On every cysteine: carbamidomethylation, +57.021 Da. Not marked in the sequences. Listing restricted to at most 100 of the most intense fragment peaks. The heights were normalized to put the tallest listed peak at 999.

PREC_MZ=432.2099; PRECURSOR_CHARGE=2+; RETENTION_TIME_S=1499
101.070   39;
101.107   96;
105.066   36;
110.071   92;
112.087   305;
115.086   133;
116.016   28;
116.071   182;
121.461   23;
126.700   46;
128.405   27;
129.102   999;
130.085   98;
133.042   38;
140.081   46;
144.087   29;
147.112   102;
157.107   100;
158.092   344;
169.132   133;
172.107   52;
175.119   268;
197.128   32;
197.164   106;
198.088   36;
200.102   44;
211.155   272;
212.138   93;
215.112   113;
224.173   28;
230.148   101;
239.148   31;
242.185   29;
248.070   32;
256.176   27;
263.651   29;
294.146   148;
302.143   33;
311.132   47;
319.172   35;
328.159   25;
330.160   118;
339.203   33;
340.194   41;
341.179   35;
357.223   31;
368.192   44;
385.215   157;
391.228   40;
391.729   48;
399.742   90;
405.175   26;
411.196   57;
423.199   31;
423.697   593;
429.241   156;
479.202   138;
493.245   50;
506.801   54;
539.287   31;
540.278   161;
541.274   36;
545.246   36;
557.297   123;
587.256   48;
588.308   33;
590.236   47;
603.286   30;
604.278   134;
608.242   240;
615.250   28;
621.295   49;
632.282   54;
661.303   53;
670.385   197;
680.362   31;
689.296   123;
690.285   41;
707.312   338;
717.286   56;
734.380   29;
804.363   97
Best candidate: RVECSGR
Reliability: very strong
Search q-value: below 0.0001; Protein match: Integrin beta-2 (ITGB2, P05107); Taxon: Homo sapiens; Measured neutral mass: 862.405 Da
Explained peaks: immonium R-NH3 at 112.087, immonium C(cam) at 133.042, y1-H2O at 157.107, y1-NH3 at 158.092, y1 at 175.119, y2-NH3 at 215.112, b2-NH3 at 239.148, b2 at 256.176, y3-NH3 at 302.143, y3 at 319.172, a3 at 357.223, b3-NH3 at 368.192, b3 at 385.215, p-H2O²⁺ at 423.199, p-NH3²⁺ at 423.697, y4 at 479.202, b4 at 545.246, y5-H2O at 590.236, y5 at 608.242, b5-NH3 at 615.250, b5 at 632.282, a6 at 661.303, b6 at 689.296, y6-NH3 at 690.285, y6 at 707.312

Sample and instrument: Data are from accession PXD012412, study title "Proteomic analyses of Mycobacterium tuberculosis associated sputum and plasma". Species listed for the study: Mycobacterium tuberculosis and Homo sapiens. Conditions of this sample: extract: FASP tryptic digest. Protein digestion was performed with trypsin. Note that the data were acquired on Q Exactive with HCD fragmentation.